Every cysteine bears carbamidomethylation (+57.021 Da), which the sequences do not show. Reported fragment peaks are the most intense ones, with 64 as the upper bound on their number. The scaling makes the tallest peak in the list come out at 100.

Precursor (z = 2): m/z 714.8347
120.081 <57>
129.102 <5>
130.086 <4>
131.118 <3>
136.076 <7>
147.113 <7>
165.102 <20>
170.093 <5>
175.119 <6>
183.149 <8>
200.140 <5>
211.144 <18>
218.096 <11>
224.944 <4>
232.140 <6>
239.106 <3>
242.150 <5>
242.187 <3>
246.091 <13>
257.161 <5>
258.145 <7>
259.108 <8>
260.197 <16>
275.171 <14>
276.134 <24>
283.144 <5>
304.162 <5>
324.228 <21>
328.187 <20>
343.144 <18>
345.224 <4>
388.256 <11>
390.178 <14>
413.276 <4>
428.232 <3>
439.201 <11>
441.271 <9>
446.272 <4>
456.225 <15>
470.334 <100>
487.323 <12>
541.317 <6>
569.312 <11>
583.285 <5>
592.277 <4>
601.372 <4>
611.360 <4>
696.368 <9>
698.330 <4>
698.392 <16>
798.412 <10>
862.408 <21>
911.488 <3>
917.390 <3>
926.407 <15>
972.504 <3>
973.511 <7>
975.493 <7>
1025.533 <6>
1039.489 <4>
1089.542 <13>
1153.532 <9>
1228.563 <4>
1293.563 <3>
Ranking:
- FQNLGEM(ox)M(ox)TLGR (99%)
Molecular formula: C59H97N17O20S2; Mass error: +0.8 ppm; Backbone bonds with an ion: 7 of 11; Measured neutral mass: 1427.655 Da
Identified fragments:
120.081 <57> immonium F
129.102 <5> ?
130.086 <4> ?
131.118 <3> ?
136.076 <7> ?
147.113 <7> ?
165.102 <20> ?
170.093 <5> ?
175.119 <6> y1
183.149 <8> ?
200.140 <5> ?
211.144 <18> ?
218.096 <11> ?
224.944 <4> ?
232.140 <6> y2
239.106 <3> ?
242.150 <5> ?
242.187 <3> ?
246.091 <13> ?
257.161 <5> ?
258.145 <7> ?
259.108 <8> b2-NH3
260.197 <16> ?
275.171 <14> ?
276.134 <24> b2
283.144 <5> ?
304.162 <5> ?
324.228 <21> ?
328.187 <20> ?
343.144 <18> ?
345.224 <4> y3
388.256 <11> ?
390.178 <14> b3
413.276 <4> ?
428.232 <3> ?
439.201 <11> ?
441.271 <9> ?
446.272 <4> y4
456.225 <15> ?
470.334 <100> ?
487.323 <12> ?
541.317 <6> ?
569.312 <11> ?
583.285 <5> ?
592.277 <4> ?
601.372 <4> ?
611.360 <4> ?
696.368 <9> ?
698.330 <4> ?
698.392 <16> ?
798.412 <10> ?
862.408 <21> y8-CH4SO
911.488 <3> ?
917.390 <3> ?
926.407 <15> y8
972.504 <3> ?
973.511 <7> ?
975.493 <7> y9-CH4SO
1025.533 <6> ?
1039.489 <4> y9
1089.542 <13> y10-CH4SO
1153.532 <9> y10
1228.563 <4> ?
1293.563 <3> ?

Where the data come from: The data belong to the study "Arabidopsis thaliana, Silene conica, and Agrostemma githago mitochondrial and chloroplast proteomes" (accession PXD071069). Conditions of this sample: organism: Arabidopsis thaliana; strain: Col-0; material: purified chloroplasts from rosette leaves; time: about 9 weeks after sowing; medium: potting mix, short day (10 h light); extract: PreOmics iST lysis, S-trap tryptic digest. Digestion protease: trypsin. Acquisition details: instrument Q Exactive HF, fragmentation HCD.